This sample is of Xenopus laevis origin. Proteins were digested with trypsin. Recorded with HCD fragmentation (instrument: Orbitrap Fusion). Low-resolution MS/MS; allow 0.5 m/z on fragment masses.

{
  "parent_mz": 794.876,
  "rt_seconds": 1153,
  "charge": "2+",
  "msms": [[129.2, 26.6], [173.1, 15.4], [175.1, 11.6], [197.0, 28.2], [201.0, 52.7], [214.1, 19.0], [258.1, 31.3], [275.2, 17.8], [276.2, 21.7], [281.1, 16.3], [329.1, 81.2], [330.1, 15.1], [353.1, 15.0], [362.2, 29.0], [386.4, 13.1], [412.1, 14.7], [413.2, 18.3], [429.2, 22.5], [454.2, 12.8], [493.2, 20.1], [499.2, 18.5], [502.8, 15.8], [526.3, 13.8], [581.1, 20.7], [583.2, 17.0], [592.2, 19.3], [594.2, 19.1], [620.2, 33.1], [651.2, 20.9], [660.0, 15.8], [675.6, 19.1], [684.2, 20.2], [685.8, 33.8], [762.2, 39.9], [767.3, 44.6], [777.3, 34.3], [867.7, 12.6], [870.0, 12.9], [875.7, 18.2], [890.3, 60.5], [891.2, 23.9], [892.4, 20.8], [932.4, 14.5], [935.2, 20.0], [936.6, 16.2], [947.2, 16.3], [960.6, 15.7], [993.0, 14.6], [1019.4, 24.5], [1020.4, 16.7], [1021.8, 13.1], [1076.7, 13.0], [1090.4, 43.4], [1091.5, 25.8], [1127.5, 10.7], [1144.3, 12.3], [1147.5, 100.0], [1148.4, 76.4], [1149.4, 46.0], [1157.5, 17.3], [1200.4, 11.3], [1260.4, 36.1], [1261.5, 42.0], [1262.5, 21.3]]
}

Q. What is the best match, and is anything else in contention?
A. AEQLGAEGNVEESQK
Estimated confidence: near certain

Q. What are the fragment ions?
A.
y2 275.2
y3 362.2
y5 620.2
y8 890.3
y9 1019.4
y10 1090.4
y11 1147.5
y12 1260.4
b2 201.0
b3 329.1
b5 499.2
y2-NH3 258.1
a2 173.1
y8 isotope 891.2
y9 isotope 1020.4
y10 isotope 1091.5
y11 isotope 1148.4